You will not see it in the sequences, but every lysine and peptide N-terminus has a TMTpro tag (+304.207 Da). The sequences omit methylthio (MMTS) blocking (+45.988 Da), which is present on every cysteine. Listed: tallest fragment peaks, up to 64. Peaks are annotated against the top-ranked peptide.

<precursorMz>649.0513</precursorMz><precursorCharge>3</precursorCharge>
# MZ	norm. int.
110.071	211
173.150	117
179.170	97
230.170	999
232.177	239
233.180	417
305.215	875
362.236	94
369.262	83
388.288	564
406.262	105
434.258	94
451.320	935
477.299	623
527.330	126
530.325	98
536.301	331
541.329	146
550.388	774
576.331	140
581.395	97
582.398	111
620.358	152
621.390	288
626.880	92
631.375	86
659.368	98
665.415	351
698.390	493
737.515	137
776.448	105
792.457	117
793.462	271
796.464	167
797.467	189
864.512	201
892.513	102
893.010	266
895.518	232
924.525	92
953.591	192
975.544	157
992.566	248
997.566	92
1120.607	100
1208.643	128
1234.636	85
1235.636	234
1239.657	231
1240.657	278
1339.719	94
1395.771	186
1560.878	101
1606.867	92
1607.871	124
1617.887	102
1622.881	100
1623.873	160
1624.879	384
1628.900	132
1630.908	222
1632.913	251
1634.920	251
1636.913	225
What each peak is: intact tag (305.215); b1 2+ (369.262); y1 (451.320); b3 2+ (477.299); b4 2+ (541.329); y2 (550.388); y3 (665.415); b7 2+ (698.390); b1 (737.515); y4-NH3 (776.448); y5 (864.512); b3 (953.591); y6-NH3 (975.544); y6 (992.566); y8 (1208.643); b7 (1395.771)
Top hit: KTDQAQDVK (secure, 99%)
Modified residues: only the fixed ones
Molecular formula: C66[13C]21H148N16[15N]6O26
Theoretical neutral mass: 1944.1462 Da
Share of listed intensity explained: 38%
Bonds covered: 6 of 8
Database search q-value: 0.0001
Source protein: Signal recognition particle 9 kDa protein (SRP9, P49458)
Protein positions: 52-60
Organism: Homo sapiens
Order not fixed by the main ion series: T2-D3, A5-Q6

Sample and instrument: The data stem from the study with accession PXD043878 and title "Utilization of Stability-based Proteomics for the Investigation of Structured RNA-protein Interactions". Derived from Homo sapiens. Experimental condition: strain: LNCaP; material: nuclear lysate. The sample was digested using trypsin. How were the spectra acquired? On Orbitrap Exploris 480, using HCD.